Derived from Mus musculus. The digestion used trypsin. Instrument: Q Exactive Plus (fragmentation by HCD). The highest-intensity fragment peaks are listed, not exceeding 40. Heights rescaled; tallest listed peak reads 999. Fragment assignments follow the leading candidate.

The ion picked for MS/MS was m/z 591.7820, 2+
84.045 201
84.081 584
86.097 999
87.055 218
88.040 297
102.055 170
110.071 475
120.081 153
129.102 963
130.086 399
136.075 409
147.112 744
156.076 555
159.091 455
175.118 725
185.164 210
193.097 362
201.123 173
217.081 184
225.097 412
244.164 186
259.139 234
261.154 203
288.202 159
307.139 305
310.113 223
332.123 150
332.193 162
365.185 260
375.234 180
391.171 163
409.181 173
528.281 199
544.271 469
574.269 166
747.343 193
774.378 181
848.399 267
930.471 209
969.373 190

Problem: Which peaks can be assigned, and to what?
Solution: y1 +K at 147.112, y2 +N at 261.154, y3 +A at 332.193, y5 +PD at 544.271, y7 +VM at 774.378, y9 +GV at 930.471, b3 +N(deam)HG at 310.113, b4 +V at 409.181, y1-18 at 129.102, y1-17 at 130.086, b4-18 at 391.171, a1 at 88.040, a2 at 225.097, immonium K-17 at 84.081, immonium N at 87.055, immonium H at 110.071

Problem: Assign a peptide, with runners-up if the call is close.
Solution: N(deam)HGVVMPDANK
Reliability: almost certain, 98%

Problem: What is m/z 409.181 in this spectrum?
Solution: m/z 409.181 is b4: the first 4 residues (NHGV), charge 1+.

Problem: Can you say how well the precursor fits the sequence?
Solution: The theoretical m/z is 591.7822, which gives an error of -0.4 ppm.

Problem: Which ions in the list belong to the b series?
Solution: b3 and b4.